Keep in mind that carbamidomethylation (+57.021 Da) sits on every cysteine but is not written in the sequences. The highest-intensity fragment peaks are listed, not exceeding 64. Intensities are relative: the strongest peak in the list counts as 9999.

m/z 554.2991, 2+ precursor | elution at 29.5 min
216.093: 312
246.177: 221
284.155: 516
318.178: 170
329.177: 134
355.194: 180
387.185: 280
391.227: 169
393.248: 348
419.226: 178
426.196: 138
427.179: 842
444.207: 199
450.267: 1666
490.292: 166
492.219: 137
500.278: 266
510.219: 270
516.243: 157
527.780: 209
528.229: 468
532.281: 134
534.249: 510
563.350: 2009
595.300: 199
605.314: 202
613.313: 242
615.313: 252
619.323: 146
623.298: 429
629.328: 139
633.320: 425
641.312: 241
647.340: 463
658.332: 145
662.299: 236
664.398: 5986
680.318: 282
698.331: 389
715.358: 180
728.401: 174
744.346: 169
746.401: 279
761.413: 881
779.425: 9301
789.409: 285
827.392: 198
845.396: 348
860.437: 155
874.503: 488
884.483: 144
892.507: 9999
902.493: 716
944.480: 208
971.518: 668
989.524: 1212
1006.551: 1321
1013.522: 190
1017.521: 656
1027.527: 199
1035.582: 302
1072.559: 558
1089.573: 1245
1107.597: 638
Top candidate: TNLDTLGFVK
Chance of being right: 0.99
PTMs: none
Theoretical neutral mass: 1106.5972 Da
Cleavages seen: 8 of 9
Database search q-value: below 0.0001
From protein: Dihydrolipoyl dehydrogenase (PDIGIT_LOCUS8031, A0A9W4XRK9)
Position in protein: 433-442
Fragment matches:
246.177 → y2
393.248 → y3
450.267 → y4
563.350 → y5
664.398 → y6
779.425 → y7
892.507 → y8
1006.551 → y9
216.093 → b2
329.177 → b3
444.207 → b4
658.332 → b6
715.358 → b7
761.413 → y7-H2O
874.503 → y8-H2O
989.524 → y9-NH3
426.196 → b4-H2O
427.179 → b4-NH3
528.229 → b5-NH3
641.312 → b6-NH3
698.331 → b7-NH3
845.396 → b8-NH3
1107.597 → precursor
318.178 → internal LGF
387.185 → internal DTLG
419.226 → internal TLGF

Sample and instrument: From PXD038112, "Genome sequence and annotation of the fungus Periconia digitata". Taxonomy: Periconia digitata. Cleaved with trypsin. The mass spectrometer used for acquisition was timsTOF Pro.